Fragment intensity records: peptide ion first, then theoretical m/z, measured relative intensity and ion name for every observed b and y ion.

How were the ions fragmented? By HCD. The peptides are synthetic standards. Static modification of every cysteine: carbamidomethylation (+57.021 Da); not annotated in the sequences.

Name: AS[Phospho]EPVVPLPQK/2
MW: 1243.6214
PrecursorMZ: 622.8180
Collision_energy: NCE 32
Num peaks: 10
147.113 6 y(1)
275.171 5 y(2)
341.218 1 y(6)(2+)
372.224 81 y(3)
439.279 37 y(8)(2+)
485.308 4 y(4)
582.361 100 y(5)
681.429 39 y(6)
780.498 13 y(7)
877.551 49 y(8)

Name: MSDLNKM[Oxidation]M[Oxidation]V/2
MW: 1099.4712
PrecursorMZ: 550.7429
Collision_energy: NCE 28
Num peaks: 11
219.080 46 b(2)
265.122 16 y(2)
334.107 64 b(3)
412.157 32 y(3)
492.203 27 b(8)(2+)
540.252 20 y(4)
654.295 81 y(5)
767.379 37 y(6)
836.364 13 b(7)
882.406 67 y(7)
969.438 100 y(8)

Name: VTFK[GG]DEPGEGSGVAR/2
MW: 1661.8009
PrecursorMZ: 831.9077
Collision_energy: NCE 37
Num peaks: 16
175.119 10 y(1)
201.123 5 b(2)
246.156 4 y(2)
345.224 1 y(3)
402.246 3 y(4)
415.212 1 y(9)(2+)
489.278 3 y(5)
546.299 20 y(6)
658.315 1 y(12)(2+)
675.342 3 y(7)
732.363 9 y(8)
829.416 100 y(9)
958.459 29 y(10)
1073.486 39 y(11)
1315.624 8 y(12)
1462.692 3 y(13)

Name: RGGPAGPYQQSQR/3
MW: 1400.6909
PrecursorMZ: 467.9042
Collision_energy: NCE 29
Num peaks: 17
175.119 6 y(1)
220.124 2 b(5)(2+)
248.635 5 b(6)(2+)
297.161 14 b(7)(2+)
303.178 3 y(2)
378.693 3 b(8)(2+)
390.210 16 y(3)
439.241 8 b(5)
453.725 7 y(7)(2+)
496.263 100 b(6)
518.268 32 y(4)
614.297 3 b(12)(2+)
646.327 33 y(5)
756.379 13 b(8)
809.390 15 y(6)
884.437 4 b(9)
906.443 2 y(7)

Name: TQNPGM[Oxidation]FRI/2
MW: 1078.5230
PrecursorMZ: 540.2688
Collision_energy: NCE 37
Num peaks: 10
132.102 1 y(1)
230.114 100 b(2)
288.203 6 y(2)
344.156 11 b(3)
368.694 26 y(6)(2+)
435.271 11 y(3)
582.307 6 y(4)
639.328 17 y(5)
736.381 79 y(6)
850.424 39 y(7)

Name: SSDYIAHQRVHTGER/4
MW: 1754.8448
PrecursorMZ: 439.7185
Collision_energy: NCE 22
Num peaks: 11
175.071 11 b(2)
290.098 2 b(3)
373.864 2 y(9)(3+)
397.543 4 y(10)(3+)
489.592 20 y(12)(3+)
491.762 4 y(8)(2+)
527.934 100 y(13)(3+)
556.945 51 y(14)(3+)
560.292 13 y(9)(2+)
595.810 10 y(10)(2+)
652.353 4 y(11)(2+)